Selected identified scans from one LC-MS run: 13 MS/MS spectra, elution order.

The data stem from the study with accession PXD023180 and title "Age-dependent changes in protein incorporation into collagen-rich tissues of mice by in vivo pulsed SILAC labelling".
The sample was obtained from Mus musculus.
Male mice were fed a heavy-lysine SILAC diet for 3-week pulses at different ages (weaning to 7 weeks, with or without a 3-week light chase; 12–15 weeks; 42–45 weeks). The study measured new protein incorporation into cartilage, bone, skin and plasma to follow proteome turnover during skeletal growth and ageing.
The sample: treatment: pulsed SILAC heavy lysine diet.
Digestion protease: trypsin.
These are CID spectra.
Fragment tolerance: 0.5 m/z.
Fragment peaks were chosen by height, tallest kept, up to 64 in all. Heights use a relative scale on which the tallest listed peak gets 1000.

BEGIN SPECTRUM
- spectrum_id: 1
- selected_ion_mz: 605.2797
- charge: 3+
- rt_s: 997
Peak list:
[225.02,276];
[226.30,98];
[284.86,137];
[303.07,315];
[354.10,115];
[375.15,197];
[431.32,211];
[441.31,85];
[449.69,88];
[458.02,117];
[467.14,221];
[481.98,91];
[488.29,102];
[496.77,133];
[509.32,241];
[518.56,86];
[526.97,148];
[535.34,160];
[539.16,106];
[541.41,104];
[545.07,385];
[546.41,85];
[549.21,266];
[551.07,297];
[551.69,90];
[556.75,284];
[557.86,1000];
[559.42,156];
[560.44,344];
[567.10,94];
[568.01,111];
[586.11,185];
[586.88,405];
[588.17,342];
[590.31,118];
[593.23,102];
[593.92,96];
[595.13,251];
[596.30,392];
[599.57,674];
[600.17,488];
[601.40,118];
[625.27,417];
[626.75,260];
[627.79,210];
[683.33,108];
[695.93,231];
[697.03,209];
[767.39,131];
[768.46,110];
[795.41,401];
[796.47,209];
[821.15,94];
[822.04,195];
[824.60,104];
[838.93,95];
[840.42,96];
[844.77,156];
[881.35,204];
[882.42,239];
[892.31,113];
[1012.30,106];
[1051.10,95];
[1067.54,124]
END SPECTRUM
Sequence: HSGSGHGQGQGQAGHQQR
Match confidence: confident
Mods: none
Molecular formula: C70H108N32O26
Monoisotopic mass: 1812.8113 Da
Protein match: Filaggrin family member 2 (Flg2, A0AAA9WWH7)
Neutral mass: 1812.817 Da
Assigned peaks: 225.02 b2 | 303.07 y2 | 431.32 y3 | 441.31 y8++ | 467.14 b10++ | 545.07 b6-H2O | 595.13 b13++ | 599.57 p-H2O+++ | 625.27 y5 | 626.75 y12++ | 795.41 y16++ | 838.93 y17++ | 881.35 y8

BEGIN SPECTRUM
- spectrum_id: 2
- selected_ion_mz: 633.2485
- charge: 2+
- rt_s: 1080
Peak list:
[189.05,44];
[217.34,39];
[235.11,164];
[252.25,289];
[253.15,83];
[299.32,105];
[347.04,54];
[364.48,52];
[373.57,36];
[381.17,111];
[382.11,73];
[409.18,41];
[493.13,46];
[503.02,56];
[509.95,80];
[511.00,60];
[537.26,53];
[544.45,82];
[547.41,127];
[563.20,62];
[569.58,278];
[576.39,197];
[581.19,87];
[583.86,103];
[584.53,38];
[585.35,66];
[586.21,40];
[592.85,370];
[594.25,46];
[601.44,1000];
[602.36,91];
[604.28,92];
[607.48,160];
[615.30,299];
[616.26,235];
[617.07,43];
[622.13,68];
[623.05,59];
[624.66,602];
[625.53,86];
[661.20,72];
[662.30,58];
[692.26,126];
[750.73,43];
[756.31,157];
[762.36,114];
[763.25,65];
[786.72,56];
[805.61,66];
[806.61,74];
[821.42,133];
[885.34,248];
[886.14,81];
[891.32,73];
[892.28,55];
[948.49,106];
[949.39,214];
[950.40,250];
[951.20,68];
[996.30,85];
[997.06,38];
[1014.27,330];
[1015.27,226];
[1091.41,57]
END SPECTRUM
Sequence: NHEEEM(ox)ASM(ox)R
Match confidence: confident
Mods: oxidation on M6 and oxidation on M9
Molecular formula: C47H76N16O21S2
Monoisotopic mass: 1264.4812 Da
Protein match: Keratin, type I cytoskeletal 14 (Krt14, Q61781)
Neutral mass: 1264.482 Da
Assigned peaks: 235.11 b2-NH3 | 252.25 b2 | 381.17 b3 | 409.18 y3 | 493.13 b4-NH3 | 576.39 y9++ | 622.13 b5-NH3 | 624.66 p-H2O++ | 756.31 y6 | 885.34 y7 | 996.30 y8-H2O | 1014.27 y8 | 1015.27 y8 13C | 1091.41 b9

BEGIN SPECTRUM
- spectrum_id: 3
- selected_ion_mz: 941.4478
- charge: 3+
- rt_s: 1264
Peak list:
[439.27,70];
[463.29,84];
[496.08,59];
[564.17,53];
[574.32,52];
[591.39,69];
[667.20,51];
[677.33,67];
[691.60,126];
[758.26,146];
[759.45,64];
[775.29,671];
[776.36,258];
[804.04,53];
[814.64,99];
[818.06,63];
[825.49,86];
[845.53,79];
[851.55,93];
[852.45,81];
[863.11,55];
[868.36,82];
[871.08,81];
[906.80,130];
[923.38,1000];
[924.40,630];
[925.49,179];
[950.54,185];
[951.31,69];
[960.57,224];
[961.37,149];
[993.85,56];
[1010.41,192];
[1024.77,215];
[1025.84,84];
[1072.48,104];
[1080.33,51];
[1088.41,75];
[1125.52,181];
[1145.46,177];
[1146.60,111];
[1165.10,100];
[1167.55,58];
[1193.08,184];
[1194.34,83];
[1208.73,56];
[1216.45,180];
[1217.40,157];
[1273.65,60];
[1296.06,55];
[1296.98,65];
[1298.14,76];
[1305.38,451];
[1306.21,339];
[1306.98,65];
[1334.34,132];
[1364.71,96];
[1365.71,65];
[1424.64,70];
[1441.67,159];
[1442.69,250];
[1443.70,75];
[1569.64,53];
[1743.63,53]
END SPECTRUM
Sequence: GRPQGPSQDSSRQPQAGQGQPSQSGSGR
Match confidence: confident
Mods: none
Molecular formula: C110H180N44O44
Monoisotopic mass: 2821.3200 Da
Protein match: Filaggrin-2 (Flg2, Q2VIS4)
Neutral mass: 2821.322 Da
Assigned peaks: 439.27 b4 | 463.29 y5 | 496.08 b5 | 591.39 y6 | 691.60 b13++ | 758.26 y8-NH3 | 759.45 y8-NH3 13C | 775.29 y8 | 776.36 y8 13C | 804.04 b15++ | 868.36 b17++ | 906.80 y18++ | 923.38 b9 | 924.40 b9 13C | 950.54 y19++ | 960.57 b19++ | 1010.41 b10 | 1024.77 b20++ | 1072.48 y21++ | 1080.33 b11-NH3 | 1088.41 y11 | 1145.46 y12 | 1146.60 y12 13C | 1216.45 y13 | 1217.40 y13 13C | 1305.38 y26++ | 1424.64 y15-NH3 | 1441.67 y15 | 1569.64 y16

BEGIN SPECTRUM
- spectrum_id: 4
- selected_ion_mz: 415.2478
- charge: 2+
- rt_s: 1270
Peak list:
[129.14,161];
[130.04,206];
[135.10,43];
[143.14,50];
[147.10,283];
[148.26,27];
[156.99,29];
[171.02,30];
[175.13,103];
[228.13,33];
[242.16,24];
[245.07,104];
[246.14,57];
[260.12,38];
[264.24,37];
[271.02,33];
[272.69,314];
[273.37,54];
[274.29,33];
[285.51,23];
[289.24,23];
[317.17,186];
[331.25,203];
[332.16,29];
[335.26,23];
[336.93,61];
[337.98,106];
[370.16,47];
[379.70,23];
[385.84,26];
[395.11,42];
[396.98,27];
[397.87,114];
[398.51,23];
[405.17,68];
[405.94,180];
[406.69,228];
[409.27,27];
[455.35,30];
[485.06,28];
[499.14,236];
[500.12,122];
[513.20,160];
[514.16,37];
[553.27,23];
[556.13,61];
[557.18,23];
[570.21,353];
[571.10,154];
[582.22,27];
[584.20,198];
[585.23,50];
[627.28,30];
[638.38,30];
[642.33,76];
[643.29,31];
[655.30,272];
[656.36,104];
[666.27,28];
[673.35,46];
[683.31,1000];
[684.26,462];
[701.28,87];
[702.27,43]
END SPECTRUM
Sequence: RNVEAIK
Match confidence: probable
Mods: none
Molecular formula: C35H64N12O11
Monoisotopic mass: 828.4818 Da
Protein match: Myosin-1 (Myh1, Q5SX40)
Neutral mass: 828.481 Da
Assigned peaks: 129.14 a1 | 130.04 y1-NH3 | 147.10 y1 | 242.16 y2-H2O | 260.12 y2 | 271.02 b2 | 331.25 y3 | 370.16 b3 | 499.14 b4 | 553.27 b5-NH3 | 570.21 b5 | 571.10 b5 13C | 655.30 y6-H2O or a6 | 666.27 b6-NH3 | 673.35 y6 | 683.31 b6 | 684.26 b6 13C

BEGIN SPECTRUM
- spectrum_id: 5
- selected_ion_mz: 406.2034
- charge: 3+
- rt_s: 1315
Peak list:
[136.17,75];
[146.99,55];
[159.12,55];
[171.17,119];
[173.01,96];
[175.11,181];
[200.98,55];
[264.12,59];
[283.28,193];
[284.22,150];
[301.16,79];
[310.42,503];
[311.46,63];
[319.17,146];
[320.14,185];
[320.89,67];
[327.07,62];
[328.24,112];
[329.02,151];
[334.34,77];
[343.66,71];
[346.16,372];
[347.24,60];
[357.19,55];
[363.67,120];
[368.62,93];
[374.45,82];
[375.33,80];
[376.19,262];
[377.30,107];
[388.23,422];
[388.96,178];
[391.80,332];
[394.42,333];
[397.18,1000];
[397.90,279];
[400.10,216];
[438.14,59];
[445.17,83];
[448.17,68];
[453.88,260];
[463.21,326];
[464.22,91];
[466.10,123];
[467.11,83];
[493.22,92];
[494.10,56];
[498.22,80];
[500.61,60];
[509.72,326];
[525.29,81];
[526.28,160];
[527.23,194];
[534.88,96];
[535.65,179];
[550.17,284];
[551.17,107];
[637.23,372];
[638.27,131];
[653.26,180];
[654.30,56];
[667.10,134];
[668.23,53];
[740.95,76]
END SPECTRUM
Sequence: FYREASSGATK
Match confidence: confident
Mods: none
Molecular formula: C53H81N15O18
Monoisotopic mass: 1215.5884 Da
Protein match: Collagen alpha-1(VI) chain (Col6a1, Q04857)
Neutral mass: 1215.588 Da
Assigned peaks: 136.17 imm(Y) | 146.99 y1 | 301.16 y3-H2O | 319.17 y3 | 334.34 b5++ | 376.19 y4 | 453.88 y9++ | 463.21 y5 | 464.22 y5 13C | 535.65 b10++ or y10++ | 550.17 y6 | 551.17 y6 13C | 667.10 b5 | 668.23 b5 13C

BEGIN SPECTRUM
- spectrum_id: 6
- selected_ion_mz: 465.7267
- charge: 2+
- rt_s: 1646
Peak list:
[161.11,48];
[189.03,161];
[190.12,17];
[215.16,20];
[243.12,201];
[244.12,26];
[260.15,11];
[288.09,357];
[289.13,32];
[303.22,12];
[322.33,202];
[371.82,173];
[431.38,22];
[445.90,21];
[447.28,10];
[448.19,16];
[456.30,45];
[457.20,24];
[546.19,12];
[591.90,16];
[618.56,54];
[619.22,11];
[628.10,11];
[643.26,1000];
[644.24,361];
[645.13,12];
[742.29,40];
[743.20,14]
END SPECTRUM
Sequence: GMVPDQAGR
Match confidence: confident
Mods: none
Molecular formula: C37H63N13O13S
Monoisotopic mass: 929.4389 Da
Protein match: Galectin (Lgals7, Q9CRB1)
Neutral mass: 929.439 Da
Assigned peaks: 161.11 a2 | 189.03 b2 | 215.16 y2-NH3 | 288.09 b3 | 322.33 y6++ | 371.82 y7++ | 431.38 y4 | 643.26 y6 | 644.24 y6 13C | 742.29 y7 | 743.20 y7 13C

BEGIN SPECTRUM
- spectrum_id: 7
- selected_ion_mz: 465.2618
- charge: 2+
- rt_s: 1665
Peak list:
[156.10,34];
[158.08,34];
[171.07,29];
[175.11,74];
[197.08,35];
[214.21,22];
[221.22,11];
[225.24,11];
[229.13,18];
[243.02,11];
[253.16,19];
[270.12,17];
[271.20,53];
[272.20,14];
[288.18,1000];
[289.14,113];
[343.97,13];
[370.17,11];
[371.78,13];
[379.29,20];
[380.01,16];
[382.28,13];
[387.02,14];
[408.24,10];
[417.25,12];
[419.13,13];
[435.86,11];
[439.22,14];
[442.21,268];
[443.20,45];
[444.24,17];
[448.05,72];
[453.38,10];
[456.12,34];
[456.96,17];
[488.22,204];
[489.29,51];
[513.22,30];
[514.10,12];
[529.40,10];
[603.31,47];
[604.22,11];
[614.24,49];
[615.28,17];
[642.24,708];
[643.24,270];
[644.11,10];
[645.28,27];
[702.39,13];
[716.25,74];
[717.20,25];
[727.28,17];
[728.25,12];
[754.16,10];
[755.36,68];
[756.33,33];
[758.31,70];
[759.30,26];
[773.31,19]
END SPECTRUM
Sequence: GRLDAELR
Match confidence: confident
Mods: none
Molecular formula: C38H68N14O13
Monoisotopic mass: 928.5090 Da
Protein match: Keratin, type II cytoskeletal 75 (Krt75, Q8BGZ7)
Neutral mass: 928.509 Da
Assigned peaks: 158.08 y1-NH3 | 175.11 y1 | 197.08 b2-NH3 | 214.21 b2 | 271.20 y2-NH3 | 288.18 y2 | 442.21 b4 | 443.20 b4 13C | 488.22 y4 | 489.29 y4 13C | 513.22 b5 | 514.10 b5 13C | 603.31 y5 | 604.22 y5 13C | 614.24 a6 | 642.24 b6 | 643.24 b6 13C | 755.36 b7 | 756.33 b7 13C

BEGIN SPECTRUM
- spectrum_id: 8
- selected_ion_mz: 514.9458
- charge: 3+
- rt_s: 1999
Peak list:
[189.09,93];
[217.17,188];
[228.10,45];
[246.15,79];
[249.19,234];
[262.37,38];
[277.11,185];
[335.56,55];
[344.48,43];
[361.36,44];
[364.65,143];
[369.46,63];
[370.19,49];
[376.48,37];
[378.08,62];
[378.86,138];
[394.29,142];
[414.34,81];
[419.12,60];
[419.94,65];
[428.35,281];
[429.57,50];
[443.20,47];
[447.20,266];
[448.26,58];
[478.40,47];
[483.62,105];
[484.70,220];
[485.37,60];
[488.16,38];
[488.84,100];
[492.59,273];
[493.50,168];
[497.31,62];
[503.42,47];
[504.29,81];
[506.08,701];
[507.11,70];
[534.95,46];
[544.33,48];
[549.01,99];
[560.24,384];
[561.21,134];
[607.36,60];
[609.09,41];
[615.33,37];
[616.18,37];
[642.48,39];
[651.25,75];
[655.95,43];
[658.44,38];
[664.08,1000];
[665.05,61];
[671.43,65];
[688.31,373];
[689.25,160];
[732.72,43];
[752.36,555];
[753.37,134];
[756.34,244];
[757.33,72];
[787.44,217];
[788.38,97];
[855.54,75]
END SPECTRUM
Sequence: SENGRLVVQIDNAK
Match confidence: probable
Mods: none
Molecular formula: C64H111N21O23
Monoisotopic mass: 1541.8162 Da
Protein match: Keratin, type I cuticular Ha3-II (Krt33b, Q61897)
Neutral mass: 1541.816 Da
Assigned peaks: 189.09 a2 | 217.17 b2 | 378.86 b7++ | 394.29 y7++ | 428.35 b8++ | 447.20 y4 | 448.26 y4 13C | 492.59 b9++ | 544.33 b5 | 549.01 b10++ | 560.24 y5 | 561.21 y5 13C | 664.08 y12++ | 688.31 y6 | 689.25 y6 13C | 756.34 b7 | 757.33 b7 13C | 787.44 y7 | 788.38 y7 13C | 855.54 b8

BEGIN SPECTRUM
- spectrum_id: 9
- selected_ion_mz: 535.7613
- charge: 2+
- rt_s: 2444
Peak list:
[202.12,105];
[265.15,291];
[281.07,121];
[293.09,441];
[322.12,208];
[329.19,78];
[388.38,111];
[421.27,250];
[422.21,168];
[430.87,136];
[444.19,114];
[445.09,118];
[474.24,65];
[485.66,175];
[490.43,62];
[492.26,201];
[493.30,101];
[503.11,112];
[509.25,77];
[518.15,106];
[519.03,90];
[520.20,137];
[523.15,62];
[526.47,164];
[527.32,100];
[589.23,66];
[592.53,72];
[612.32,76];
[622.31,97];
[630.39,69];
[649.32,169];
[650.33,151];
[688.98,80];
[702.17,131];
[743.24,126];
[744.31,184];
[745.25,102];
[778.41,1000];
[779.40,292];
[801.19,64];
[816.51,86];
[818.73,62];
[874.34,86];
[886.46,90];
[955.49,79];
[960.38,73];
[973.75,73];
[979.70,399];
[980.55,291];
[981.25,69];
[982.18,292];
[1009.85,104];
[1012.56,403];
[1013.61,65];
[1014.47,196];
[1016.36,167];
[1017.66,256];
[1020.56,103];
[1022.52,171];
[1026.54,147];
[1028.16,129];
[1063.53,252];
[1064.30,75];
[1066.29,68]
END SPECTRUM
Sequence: YEEEVVFR
Match confidence: confident
Mods: none
Molecular formula: C49H71N11O16
Monoisotopic mass: 1069.5080 Da
Protein match: Keratin, type II cuticular Hb4 (Krt84, Q99M73)
Neutral mass: 1069.508 Da
Assigned peaks: 265.15 a2 | 293.09 b2 | 322.12 y2 | 421.27 y3 | 520.20 y4 | 523.15 a4 | 649.32 y5 | 778.41 y6 | 779.40 y6 13C

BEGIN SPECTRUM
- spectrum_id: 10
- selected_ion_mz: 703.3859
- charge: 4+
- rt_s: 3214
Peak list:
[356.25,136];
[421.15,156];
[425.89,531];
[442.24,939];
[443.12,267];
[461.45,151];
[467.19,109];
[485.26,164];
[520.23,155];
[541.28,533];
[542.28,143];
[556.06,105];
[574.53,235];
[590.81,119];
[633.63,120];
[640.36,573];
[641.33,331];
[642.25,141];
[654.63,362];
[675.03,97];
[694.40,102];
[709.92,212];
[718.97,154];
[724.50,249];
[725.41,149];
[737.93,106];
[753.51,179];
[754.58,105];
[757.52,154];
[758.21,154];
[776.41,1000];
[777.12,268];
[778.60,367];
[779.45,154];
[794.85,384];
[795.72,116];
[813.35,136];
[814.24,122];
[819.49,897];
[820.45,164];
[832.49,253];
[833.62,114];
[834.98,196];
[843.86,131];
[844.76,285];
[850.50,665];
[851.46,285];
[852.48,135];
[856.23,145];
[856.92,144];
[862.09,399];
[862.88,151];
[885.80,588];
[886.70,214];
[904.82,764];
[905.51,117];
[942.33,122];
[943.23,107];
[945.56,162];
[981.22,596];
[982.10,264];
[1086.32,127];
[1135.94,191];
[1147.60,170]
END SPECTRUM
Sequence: VGAQEGDASILTIHRDPEAPLVVPGLR
Match confidence: confident
Mods: none
Molecular formula: C123H204N36O39
Monoisotopic mass: 2809.5086 Da
Protein match: Collagen alpha-1(VII) chain (Col7a1, Q63870)
Neutral mass: 2809.514 Da
Assigned peaks: 356.25 b4 | 425.89 y8++ | 442.24 y4 | 443.12 y4 13C | 461.45 y9++ | 467.19 b5-H2O | 485.26 b5 | 541.28 y5 | 574.53 y11++ | 640.36 y6 | 654.63 b19+++ | 709.92 y13++ | 753.51 y7 | 754.58 y7 13C | 776.41 y22+++ | 778.60 y14++ | 819.49 y23+++ | 832.49 b16++ or y8-H2O | 834.98 y15++ | 850.50 y8 | 851.46 y8 13C | 862.09 y24+++ | 885.80 y16++ or y25+++ | 904.82 y26+++ | 942.33 y17++ | 945.56 b18++ | 981.22 b19++ | 1086.32 b21++ | 1135.94 b22++ | 1147.60 y11

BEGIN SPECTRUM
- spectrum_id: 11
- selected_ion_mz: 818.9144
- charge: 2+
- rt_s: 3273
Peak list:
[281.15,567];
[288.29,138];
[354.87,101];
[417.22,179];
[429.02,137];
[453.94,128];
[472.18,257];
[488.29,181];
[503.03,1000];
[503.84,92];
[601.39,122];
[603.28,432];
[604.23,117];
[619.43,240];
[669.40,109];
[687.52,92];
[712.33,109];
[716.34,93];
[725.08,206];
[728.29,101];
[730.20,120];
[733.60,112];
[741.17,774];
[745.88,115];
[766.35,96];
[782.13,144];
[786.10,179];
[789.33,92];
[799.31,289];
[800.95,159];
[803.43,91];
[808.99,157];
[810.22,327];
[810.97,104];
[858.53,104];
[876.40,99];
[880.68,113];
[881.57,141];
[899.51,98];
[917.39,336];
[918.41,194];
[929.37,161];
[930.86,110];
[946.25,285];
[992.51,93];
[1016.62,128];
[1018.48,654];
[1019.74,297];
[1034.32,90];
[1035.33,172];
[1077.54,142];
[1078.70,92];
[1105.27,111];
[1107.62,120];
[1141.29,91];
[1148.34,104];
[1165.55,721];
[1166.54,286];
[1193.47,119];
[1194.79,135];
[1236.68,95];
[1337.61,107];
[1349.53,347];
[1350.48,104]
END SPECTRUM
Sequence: AEVTAFTNSIDAELR
Match confidence: confident
Mods: none
Molecular formula: C70H113N19O26
Monoisotopic mass: 1635.8104 Da
Protein match: Periplakin (Ppl, Q9R269)
Neutral mass: 1635.814 Da
Assigned peaks: 288.29 y2 | 417.22 y3 | 472.18 b5 | 488.29 y4 | 603.28 y5 | 604.23 y5 13C | 669.40 y12++ | 716.34 y6 | 803.43 y7 | 810.22 p-H2O++ | 917.39 y8 | 918.41 y8 13C | 1018.48 y9 | 1165.55 y10 | 1166.54 y10 13C | 1236.68 y11 | 1337.61 y12 | 1349.53 b13 | 1350.48 b13 13C

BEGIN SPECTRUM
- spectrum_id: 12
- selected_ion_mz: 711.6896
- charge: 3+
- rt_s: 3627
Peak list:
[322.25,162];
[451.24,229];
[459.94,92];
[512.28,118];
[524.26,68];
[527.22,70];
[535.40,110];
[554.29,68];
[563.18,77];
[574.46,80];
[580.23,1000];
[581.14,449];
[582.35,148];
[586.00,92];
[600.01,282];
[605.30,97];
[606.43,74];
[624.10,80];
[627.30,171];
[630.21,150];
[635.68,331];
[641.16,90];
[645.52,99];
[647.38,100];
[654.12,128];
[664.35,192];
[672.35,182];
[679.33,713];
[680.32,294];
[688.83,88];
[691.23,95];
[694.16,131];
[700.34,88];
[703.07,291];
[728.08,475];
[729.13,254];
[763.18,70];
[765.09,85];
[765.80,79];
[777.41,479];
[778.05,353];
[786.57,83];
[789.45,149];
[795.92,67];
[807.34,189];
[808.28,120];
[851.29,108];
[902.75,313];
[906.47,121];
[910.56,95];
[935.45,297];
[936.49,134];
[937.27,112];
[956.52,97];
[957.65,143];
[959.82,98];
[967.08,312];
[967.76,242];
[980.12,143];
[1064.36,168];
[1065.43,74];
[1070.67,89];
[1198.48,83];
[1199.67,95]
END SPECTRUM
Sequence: SLEDLNRQLEQQVEEFR
Match confidence: confident
Mods: none
Molecular formula: C90H145N27O33
Monoisotopic mass: 2132.0498 Da
Protein match: Apolipoprotein A-IV (Apoa4, P06728)
Neutral mass: 2132.047 Da
Assigned peaks: 322.25 y2 | 451.24 y3 | 535.40 b9++ | 563.18 y4-NH3 | 580.23 y4 | 581.14 y4 13C | 600.01 b10++ | 672.35 b6 | 679.33 y5 | 680.32 y5 13C | 728.08 b12++ | 777.41 b13++ | 807.34 y6 | 808.28 y6 13C | 902.75 y14++ | 906.47 b15++ | 935.45 y7 | 936.49 y7 13C | 956.52 b8 | 967.08 y15++ | 980.12 b16++ | 1064.36 y8 | 1065.43 y8 13C

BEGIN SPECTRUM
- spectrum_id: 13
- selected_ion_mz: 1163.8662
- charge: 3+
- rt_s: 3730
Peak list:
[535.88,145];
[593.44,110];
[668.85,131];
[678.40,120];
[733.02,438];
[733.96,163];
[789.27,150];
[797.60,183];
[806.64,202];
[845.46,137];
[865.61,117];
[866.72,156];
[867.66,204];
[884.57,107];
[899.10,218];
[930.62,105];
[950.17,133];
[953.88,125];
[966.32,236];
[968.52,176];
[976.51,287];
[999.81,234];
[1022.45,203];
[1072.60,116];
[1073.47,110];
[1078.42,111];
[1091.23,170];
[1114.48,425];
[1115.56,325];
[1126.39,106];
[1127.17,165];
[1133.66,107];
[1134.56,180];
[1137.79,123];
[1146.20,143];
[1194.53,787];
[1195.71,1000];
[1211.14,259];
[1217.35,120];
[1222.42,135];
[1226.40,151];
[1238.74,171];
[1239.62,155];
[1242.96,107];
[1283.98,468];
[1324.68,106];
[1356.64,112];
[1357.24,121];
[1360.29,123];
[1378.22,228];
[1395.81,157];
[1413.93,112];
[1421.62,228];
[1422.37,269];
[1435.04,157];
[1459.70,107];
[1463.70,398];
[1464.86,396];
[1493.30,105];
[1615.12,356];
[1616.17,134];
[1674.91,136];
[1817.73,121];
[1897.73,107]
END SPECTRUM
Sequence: NM(ox)NC(cam)IEM(ox)GGNPLENSGFEPGAFDGLKLNYLR
Match confidence: probable
Mods: oxidation on M2, carbamidomethylation on C4 and oxidation on M7
Molecular formula: C149H229N41O50S3
Monoisotopic mass: 3488.5799 Da
Protein match: Biglycan (Bgn, P28653)
Neutral mass: 3488.577 Da
Assigned peaks: 678.40 y5 | 806.64 y6 | 866.72 b16-H2O++ | 899.10 y16++ | 976.51 y8 | 999.81 y18++ | 1126.39 b21++ | 1222.42 a11 | 1226.40 y22++ | 1238.74 y10 | 1239.62 y10 13C | 1356.64 y25++ | 1421.62 y26++ | 1463.70 y13 | 1464.86 y13 13C | 1615.12 y29++ | 1897.73 b17